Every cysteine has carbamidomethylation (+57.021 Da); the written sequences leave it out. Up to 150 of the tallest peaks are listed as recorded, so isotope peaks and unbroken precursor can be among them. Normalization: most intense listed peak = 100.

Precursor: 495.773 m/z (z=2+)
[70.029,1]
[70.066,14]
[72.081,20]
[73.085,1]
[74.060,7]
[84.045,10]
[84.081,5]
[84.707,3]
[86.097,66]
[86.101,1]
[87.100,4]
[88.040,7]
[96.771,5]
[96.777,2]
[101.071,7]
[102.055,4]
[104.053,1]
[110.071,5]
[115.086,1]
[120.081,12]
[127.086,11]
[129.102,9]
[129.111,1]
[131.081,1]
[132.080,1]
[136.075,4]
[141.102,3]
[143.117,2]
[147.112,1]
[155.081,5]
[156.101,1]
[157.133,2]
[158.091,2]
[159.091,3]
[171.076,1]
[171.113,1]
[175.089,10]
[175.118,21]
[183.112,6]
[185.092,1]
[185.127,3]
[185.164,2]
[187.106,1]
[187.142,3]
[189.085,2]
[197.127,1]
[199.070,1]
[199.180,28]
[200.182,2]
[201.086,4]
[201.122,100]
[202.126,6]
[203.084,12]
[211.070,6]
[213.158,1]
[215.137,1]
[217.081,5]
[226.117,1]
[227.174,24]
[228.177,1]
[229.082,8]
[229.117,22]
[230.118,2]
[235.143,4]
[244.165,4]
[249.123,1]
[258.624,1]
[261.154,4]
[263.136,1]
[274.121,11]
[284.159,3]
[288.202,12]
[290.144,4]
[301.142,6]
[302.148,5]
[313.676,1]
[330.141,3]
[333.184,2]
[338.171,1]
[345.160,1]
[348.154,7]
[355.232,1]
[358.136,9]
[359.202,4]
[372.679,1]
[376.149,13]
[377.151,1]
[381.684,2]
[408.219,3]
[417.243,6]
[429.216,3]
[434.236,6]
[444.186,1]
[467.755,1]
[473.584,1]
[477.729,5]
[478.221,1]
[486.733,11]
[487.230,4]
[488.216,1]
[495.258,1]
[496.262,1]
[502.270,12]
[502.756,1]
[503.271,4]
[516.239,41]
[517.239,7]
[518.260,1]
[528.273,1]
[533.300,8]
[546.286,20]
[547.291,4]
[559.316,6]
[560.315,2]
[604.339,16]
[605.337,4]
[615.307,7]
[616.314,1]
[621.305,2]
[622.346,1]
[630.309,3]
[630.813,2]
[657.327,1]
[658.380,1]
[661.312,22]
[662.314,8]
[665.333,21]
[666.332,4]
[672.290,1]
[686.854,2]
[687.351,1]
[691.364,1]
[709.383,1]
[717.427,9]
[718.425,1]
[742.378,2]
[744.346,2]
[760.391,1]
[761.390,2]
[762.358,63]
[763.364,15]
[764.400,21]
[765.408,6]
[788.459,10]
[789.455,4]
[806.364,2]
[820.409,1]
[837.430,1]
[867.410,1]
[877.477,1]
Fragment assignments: y1+ = 175.118, y3+ = 333.184, y4+ = 434.236, y5+ = 533.300, y6+ = 604.339, y7+ = 717.427, y8+ = 788.459, b2+ = 203.084, b3+ = 274.121, y1-NH3+ = 158.091, a2+ = 175.089, int(ALAV) = 355.232, imm(V) = 72.081, imm(T) = 74.060, imm(L/I) = 86.097, imm(M) = 104.053, imm(V) iso1 = 73.085, imm(L/I) iso1 = 87.100, y6+ iso1 = 605.337, y7+ iso1 = 718.425, y8+ iso1 = 789.455
Proposed peptides:
1. AMALAVTASR [very strong, 99%]
Modifications: none; Theoretical neutral mass: 989.5328 Da; Intensity explained: 22%; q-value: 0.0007; Observed mass: 989.531 Da; Order not fixed by the main ion series: A1-M2, A8-S9
Another precursor seems to contribute: DLTDEELR (2+, m/z 495.74): b2+ = 229.117, y2+ = 288.202, y3+ = 417.243, y4+ = 546.286, y5+ = 661.312, y6+ = 762.358

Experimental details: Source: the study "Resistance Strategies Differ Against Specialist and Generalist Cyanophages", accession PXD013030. Sample conditions: organism: Synechococcus; treatment: cyanophage infection. Protein digestion was performed with trypsin. Instrument used: Q Exactive. Fragmentation used: HCD.